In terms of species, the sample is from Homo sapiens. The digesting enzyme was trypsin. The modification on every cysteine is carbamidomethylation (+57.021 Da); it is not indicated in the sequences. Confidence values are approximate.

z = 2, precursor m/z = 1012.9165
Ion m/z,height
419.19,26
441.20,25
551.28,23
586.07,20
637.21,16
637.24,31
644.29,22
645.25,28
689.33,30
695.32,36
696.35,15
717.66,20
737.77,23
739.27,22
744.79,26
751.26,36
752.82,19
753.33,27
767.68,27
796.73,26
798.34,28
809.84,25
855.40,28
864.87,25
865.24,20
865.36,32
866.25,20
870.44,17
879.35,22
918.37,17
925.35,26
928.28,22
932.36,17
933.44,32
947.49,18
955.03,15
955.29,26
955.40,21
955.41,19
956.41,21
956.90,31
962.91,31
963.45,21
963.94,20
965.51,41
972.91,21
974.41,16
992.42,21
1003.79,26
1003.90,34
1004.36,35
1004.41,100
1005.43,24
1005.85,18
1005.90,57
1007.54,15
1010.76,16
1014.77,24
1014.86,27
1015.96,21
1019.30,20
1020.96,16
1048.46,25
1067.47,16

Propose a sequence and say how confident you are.
DYQDDTLELY(ph)NREDR
Confidence: fairly confident
Next best: DYQDDT(ph)LELYNREDR [doubtful]

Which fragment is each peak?
y3 = 419.19, b5 = 637.21, y9 2+ = 644.29, y5 = 689.33, y12 2+ = 809.84, y13-H2O 2+ = 864.87, y13-NH3 2+ = 865.36, y6 = 932.36, y14 2+ = 955.40, parent-H3PO4 2+ = 963.94, parent-H2O 2+ = 1003.90, parent-NH3 2+ = 1004.41

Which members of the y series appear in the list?
y3, y5, y6, y9, y12 and y14.

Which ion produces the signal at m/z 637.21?
The peak at m/z 637.21 is b5: the first 5 residues (DYQDD), charge 1+.

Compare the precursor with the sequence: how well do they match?
A theoretical m/z of 1012.9153 puts the error at +1.2 ppm.

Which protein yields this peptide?
YLP motif-containing protein 1 (YLPM1, P49750), residues 1233 to 1247.